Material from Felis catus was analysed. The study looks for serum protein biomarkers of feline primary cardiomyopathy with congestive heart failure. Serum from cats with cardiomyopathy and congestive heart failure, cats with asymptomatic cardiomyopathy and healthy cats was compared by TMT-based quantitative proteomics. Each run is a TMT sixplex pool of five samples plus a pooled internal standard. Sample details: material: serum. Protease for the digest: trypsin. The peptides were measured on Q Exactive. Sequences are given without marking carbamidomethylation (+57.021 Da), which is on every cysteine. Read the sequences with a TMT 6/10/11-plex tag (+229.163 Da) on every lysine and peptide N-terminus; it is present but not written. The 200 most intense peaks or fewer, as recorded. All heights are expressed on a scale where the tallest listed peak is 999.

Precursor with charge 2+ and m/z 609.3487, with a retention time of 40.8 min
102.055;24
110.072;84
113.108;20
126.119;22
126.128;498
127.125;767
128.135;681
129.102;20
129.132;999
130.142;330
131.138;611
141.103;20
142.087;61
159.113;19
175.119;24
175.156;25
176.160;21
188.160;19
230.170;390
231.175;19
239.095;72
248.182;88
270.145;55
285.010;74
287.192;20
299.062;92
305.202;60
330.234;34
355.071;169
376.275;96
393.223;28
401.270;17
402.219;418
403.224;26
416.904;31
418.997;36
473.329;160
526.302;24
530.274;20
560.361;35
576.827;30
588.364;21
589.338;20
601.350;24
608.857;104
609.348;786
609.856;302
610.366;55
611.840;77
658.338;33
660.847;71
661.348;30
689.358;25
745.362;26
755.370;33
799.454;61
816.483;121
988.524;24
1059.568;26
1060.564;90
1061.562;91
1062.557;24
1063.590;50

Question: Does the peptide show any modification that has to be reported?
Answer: Yes. Modification list: deamidation on N2.

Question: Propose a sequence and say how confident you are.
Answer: GN(deam)QQSPK
How sure: 99%

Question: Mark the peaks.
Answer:
reporter 126.119
reporter 126.128
reporter 127.125
reporter 128.135
reporter 129.132
reporter 130.142
reporter 131.138
whole tag 230.170
whole tag M+1 231.175
b1 287.192
y1 376.275
b2 402.219
b2 M+1 403.224
y2 473.329
b3 530.274
y3 560.361
prec²⁺ 609.348
b4 658.338
b5 745.362
y5-NH3 799.454
y5 816.483

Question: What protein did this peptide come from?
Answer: Fibronectin (FN1, A0ABI7ZUC0), residues 1071 to 1077.

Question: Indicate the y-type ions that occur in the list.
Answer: y1, y2, y3 and y5.